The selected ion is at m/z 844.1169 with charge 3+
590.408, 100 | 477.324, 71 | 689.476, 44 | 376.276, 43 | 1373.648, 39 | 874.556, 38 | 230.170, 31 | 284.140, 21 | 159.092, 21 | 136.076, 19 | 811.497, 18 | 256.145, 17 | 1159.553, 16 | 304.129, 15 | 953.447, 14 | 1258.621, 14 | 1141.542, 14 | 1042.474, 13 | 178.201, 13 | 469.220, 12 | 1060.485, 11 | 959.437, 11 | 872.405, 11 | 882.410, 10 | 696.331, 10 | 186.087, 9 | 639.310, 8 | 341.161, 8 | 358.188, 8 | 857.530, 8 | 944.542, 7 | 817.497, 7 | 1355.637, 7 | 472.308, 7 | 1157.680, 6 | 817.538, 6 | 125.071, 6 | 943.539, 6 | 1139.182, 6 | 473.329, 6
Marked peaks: 376.276 (y1), 477.324 (y2), 590.408 (y3), 689.476 (y4), 817.538 (y5), 874.556 (y6), 1157.680 (y8), 872.405 (b8), 959.437 (b9), 1060.485 (b10), 1159.553 (b11), 1258.621 (b12), 1373.648 (b13), 857.530 (y6-NH3), 304.129 (b3-H2O), 1042.474 (b10-H2O), 1141.542 (b11-H2O), 1355.637 (b13-H2O), 186.087 (internal-GQ), 256.145 (internal-PW-CO), 284.140 (internal-PW), 341.161 (internal-PWG), 469.220 (internal-PWGQ), 136.076 (Imm-Y), 159.092 (Imm-W), 230.170 (cleaved tag)
Leading candidate: ASYVAWGHSTVVDPWGQVLTK(tmt), probability 99%
Mass error: +2.8 ppm
Matched intensity: 83%
Cleavages seen: 12 of 20
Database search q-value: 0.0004
From protein: Omega-amidase NIT2 (Nit2, Q9JHW2)
Protein positions: 214-234
Protein's organism: Mus musculus
Neutral mass: 2529.329 Da
Residues the ladder does not order: A1-H8, P14-W15

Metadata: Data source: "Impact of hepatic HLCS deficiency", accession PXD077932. The sample was sourced from Mus musculus. Sample conditions: run type: fraction series; material: liver; genotype: Hlcs floxed; time: 24 h fasted; tmt mix: eGFP-injected control and iCre-injected Hlcs liver knockout; fraction: 7. The digestion used trypsin. Instrument: Orbitrap Fusion Lumos (fragmentation by HCD).